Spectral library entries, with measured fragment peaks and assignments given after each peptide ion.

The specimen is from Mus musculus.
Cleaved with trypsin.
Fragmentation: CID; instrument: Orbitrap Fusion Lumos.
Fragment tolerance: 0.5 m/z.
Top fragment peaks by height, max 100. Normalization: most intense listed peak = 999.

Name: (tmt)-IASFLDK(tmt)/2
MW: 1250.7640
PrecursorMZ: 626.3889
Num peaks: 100
188.2 21
230.1 361
276.1 291
315.3 158 a(1)
342.3 28
343.3 253 b(1)
359.2 21 y(1)-17
365.6 26
375.2 19
376.3 999 y(1)
377.3 37 y(1) isotope
386.3 30 a(2)
414.4 179 b(2)
461.1 28
462.2 24
463.3 63
473.3 27
474.3 33 y(2)-17
483.3 47 b(3)-18
491.3 171 y(2)
501.2 149 b(3)
502.4 20 b(3) isotope
517.9 21
537.2 26
547.7 77
549.1 39
552.2 31
562.1 22
566.0 23
572.2 26
575.2 19
581.1 27
582.0 68
583.2 21
590.4 23
591.5 52
594.5 36
595.6 50
596.4 21
597.3 28
598.4 228
599.6 44
600.8 25
602.2 40
603.3 77
604.5 235 y(3)
605.8 61
606.7 22
608.3 78
609.2 39
610.4 54
611.2 44
612.8 47
614.3 118
615.4 40
616.3 27
617.3 231 prec-18^2+
618.1 25
620.3 76
630.3 21 b(4)-18
647.3 23
648.3 101 b(4)
666.7 24
670.3 30
688.9 33
698.6 19
700.2 33
704.0 47
707.6 77
733.4 25
741.2 23
742.3 73
751.3 196 y(4)
752.3 40 y(4) isotope
756.5 20
761.5 142 b(5)
778.4 23
782.5 23
820.2 22
826.7 22
838.4 277 y(5)
839.5 24 y(5) isotope
863.4 51
875.0 22
876.3 887 b(6)
877.4 94 b(6) isotope
891.4 21 y(6)-18
894.3 85
909.4 579 y(6)
910.5 51 y(6) isotope
976.7 684
1009.4 19
1022.5 107
1076.5 44
1079.6 52
1093.7 202
1094.6 210
1095.6 88
1096.5 113
1097.6 180
Estimated confidence: 0.99